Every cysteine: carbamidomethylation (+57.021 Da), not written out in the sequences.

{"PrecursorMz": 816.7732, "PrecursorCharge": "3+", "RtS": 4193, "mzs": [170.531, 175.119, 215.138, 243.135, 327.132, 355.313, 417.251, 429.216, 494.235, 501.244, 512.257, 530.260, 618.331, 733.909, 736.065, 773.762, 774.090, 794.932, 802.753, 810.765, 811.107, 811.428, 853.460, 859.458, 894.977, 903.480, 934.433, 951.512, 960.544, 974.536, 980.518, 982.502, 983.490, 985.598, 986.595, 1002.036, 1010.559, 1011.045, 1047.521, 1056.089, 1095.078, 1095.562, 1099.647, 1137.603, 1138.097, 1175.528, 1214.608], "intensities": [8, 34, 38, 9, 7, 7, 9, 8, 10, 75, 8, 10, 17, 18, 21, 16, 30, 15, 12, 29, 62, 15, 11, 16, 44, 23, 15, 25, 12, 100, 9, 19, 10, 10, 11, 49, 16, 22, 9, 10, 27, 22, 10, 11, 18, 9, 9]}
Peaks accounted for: 175.12 is y1+ +R | 501.24 is y3+ +YY | 982.50 is y8+ | 618.33 is y10++ +PR | 903.48 is y15++ | 1010.56 is y17++ +TL | 736.07 is y18+++ +W | 773.76 is y19+++ +L | 243.14 is b2+ +EL | 429.22 is b3+ +W | 530.26 is b4+ +T | 733.91 is b12++ | 974.54 is b17++ | 1137.60 is b19++ +YY | 794.93 is y13-NH3++ | 859.46 is y14-NH3++ | 894.98 is y15-NH3++ | 951.51 is y16-NH3++ | 1002.04 is y17-NH3++ | 1095.08 is y18-NH3++ | 512.26 is b4-H2O+ | 215.14 is a2+ | 810.77 is precursor-H2O+++ | 811.11 is precursor-NH3+++ | 327.13 is int YY | 774.09 is y19+++ 13C | 1138.10 is b19++ 13C
Putative IDs: {"ELWTLAELTRPRPVAVDYYR": 0.90}
Modifications: none
Error: +0.7 ppm
Intensity explained: 76%
Bonds covered: 9 of 19
Protein's organism: Aspergillus brasiliensis
Measured neutral mass: 2447.298 Da
Residues whose order the peaks leave open: A6-R10, P11-R12, P13-D17

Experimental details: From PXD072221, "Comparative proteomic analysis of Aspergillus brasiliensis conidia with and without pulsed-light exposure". Derived from Aspergillus brasiliensis CBS 101740. For digestion, trypsin was used. What were the spectra measured on? Q Exactive HF.